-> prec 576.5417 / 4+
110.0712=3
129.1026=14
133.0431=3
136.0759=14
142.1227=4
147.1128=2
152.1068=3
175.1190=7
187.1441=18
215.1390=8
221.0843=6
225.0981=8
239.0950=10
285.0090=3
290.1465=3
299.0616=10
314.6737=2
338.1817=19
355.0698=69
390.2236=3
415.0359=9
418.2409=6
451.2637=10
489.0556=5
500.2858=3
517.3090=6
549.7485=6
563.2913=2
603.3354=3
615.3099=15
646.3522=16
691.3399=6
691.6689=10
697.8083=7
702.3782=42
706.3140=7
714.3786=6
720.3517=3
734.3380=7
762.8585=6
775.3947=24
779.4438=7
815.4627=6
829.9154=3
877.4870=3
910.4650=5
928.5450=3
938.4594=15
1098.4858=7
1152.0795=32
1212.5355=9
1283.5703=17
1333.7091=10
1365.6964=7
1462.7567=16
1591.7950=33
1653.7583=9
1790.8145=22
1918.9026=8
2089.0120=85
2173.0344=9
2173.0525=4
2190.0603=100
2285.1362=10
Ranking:
1. LTGIKHELQANC(cam)YEEVKDR (confidence 99%)
PTMs: carbamidomethylation on C12 | Mass error: +0.0 ppm | Share of listed intensity explained: 57% | Residues the ladder does not order: G3-I4
Peak identities: 110.07 (H immonium) | 133.04 (C(cam) immonium) | 136.08 (Y immonium) | 175.12 (y1) | 187.14 (a2) | 215.14 (b2) | 290.15 (y2) | 314.67 (y5-H2O++) | 390.22 (b7++) | 418.24 (y3) | 500.29 (y4-NH3) | 517.31 (y4) | 549.75 (y8++) | 603.34 (b11++) | 646.35 (y5) | 697.81 (y11-NH3++) | 706.31 (y11++) | 762.86 (y12++) | 775.39 (y6) | 779.44 (b7) | 938.46 (y7) | 1098.49 (y8) | 1152.08 (precursor++) | 1212.54 (y9) | 1283.57 (y10) | 1365.70 (b12) | 1653.76 (y13) | 1790.81 (y14) | 1918.90 (y15) | 2089.01 (y17) | 2173.03 (y18-NH3) | 2190.06 (y18)

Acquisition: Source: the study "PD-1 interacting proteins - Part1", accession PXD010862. The sample was sourced from Mus musculus. Recorded for this sample: material: CD4+ effector T cells; extract: Strep-Tactin affinity purification of PD-1 complexes. The protease used was trypsin. Mass spectrometer: Orbitrap Fusion Lumos. Peaks come from MaxQuant's processed lists, in which most multiply charged fragments are given as 1+.